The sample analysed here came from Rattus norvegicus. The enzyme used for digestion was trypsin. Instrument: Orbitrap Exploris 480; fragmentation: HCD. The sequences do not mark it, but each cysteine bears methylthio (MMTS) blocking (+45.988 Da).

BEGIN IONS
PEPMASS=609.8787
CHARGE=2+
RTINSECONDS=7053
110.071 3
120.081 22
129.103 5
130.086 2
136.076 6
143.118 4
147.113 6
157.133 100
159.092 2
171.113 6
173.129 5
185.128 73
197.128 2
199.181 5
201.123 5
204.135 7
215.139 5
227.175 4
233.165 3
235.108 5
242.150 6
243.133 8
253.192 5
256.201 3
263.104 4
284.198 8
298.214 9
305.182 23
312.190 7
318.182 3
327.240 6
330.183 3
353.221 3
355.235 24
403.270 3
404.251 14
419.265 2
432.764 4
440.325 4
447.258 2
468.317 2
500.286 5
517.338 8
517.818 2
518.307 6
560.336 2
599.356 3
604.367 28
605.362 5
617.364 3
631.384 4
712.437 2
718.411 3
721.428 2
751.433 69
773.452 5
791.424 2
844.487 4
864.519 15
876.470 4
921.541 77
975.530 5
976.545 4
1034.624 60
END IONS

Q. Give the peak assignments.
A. 147.113 (y1), 204.135 (y2), 305.182 (y3), 404.251 (y4), 517.338 (y5), 604.367 (y6), 751.433 (y7), 864.519 (y8), 432.764 (y8++), 921.541 (y9), 1034.624 (y10), 517.818 (y10++), 185.128 (b2), 298.214 (b3), 355.235 (b4), 468.317 (b5), 129.103 (y1-H2O), 130.086 (y1-NH3), 157.133 (a2), 327.240 (a4), 440.325 (a5), 143.118 (int LG-CO), 171.113 (int LG), 173.129 (int SL-CO), 199.181 (int IL-CO), 201.123 (int SL), 227.175 (int IL), 235.108 (int FS), 284.198 (int ILG), 318.182 (int GIF), 447.258 (int FSLV), 120.081 (imm. F)

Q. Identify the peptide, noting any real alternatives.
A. AILGIFSLVTGK
Estimated probability: 99%

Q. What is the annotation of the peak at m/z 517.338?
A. The annotation at m/z 517.338 is y5, which stands for the last 5 residues (LVTGK), charge 1+.

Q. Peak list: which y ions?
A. y1, y2, y3, y4, y5, y6, y7, y8, y9 and y10.